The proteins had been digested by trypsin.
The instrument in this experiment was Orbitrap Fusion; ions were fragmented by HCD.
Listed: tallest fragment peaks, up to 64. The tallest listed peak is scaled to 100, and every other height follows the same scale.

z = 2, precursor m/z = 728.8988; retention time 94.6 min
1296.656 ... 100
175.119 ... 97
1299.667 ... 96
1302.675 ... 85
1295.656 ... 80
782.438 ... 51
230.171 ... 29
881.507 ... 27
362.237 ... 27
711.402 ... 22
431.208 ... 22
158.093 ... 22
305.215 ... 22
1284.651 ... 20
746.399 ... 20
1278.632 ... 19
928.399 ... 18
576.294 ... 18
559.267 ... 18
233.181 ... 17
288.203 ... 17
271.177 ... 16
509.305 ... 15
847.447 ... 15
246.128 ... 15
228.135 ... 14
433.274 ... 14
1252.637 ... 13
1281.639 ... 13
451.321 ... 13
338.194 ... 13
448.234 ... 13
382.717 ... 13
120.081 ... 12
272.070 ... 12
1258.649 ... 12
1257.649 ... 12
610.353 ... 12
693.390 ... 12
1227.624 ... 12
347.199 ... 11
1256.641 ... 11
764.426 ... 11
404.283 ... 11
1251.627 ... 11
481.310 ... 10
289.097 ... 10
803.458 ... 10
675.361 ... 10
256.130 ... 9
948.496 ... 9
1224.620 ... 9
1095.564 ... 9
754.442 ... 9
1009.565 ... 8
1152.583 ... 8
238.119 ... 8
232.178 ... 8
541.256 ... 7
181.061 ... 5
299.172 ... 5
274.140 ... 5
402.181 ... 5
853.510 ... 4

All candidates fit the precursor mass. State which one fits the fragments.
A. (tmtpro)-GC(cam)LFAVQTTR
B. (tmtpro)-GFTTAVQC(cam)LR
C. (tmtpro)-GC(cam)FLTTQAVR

The answer is B, (tmtpro)-GFTTAVQC(cam)LR. Matched b and y ions by option: 4 for A, 16 for B and 4 for C.

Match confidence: secure
Peaks accounted for: y1 = 175.119, b5 = 782.438, b6 = 881.507, b1 = 362.237, b4 = 711.402, y3-NH3 = 431.208, y1-NH3 = 158.093, tag ion = 305.215, y6 = 746.399, y4 = 576.294, y4-NH3 = 559.267, y2 = 288.203, y2-NH3 = 271.177, b2 = 509.305, y7 = 847.447, y3 = 448.234, Imm-F = 120.081, b3 = 610.353, b4-H2O = 693.390, b5-H2O = 764.426, a2 = 481.310, y5 = 675.361, internal TTA-H2O = 256.130, y8 = 948.496, y9 = 1095.564, a5 = 754.442, b7 = 1009.565, internal AVQ = 299.172, internal TTA = 274.140, internal QC(cam)L = 402.181, a6 = 853.510